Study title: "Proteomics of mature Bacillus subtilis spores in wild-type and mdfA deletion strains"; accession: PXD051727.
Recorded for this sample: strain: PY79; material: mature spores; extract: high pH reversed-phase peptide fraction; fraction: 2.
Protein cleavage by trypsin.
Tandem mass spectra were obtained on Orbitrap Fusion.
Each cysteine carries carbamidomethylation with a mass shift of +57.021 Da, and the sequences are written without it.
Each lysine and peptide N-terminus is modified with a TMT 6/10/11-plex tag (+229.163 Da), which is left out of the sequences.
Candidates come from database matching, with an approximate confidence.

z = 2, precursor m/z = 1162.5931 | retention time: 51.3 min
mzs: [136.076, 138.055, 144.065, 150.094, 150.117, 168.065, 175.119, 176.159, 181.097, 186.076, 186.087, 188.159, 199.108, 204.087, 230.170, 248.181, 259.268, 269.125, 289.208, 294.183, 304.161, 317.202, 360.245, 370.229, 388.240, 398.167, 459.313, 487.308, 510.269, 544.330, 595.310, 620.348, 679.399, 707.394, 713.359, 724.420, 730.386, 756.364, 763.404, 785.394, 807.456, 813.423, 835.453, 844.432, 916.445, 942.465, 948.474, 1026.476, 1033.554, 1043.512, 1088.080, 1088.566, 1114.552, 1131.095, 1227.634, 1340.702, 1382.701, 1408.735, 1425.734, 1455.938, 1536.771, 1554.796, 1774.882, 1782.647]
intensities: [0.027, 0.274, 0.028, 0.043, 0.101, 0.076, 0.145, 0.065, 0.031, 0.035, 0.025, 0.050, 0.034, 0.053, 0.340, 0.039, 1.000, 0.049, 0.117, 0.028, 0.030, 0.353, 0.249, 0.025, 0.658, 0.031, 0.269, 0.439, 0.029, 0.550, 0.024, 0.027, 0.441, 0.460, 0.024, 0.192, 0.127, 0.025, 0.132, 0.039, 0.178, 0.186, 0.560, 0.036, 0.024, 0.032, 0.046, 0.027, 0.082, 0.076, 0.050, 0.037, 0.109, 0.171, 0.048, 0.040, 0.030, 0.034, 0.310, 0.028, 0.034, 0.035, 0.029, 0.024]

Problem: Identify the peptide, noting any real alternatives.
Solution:
* SAVGYQPTLATEM[Oxidation]GQLQER (prob. 0.99)

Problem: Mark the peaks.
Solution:
136.076  Y immonium
175.119  y1
181.097  PT-H2O internal
186.087  GQ internal
199.108  PT internal
230.170  tag ion
289.208  a1
304.161  y2
317.202  b1
360.245  a2
370.229  b2-H2O
388.240  b2
459.313  a3
487.308  b3
544.330  b4
679.399  a5
707.394  b5
713.359  y6-NH3
730.386  y6
807.456  a6
813.423  y7-CH4SO
835.453  b6
942.465  y8-CH4SO
1033.554  b8
1043.512  y9-CH4SO
1114.552  y10-CH4SO
1227.634  y11-CH4SO
1425.734  y13-CH4SO

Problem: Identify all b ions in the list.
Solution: b1, b2, b3, b4, b5, b6 and b8.

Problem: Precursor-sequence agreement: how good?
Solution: Calculated m/z 1162.5913 implies an error of +1.5 ppm.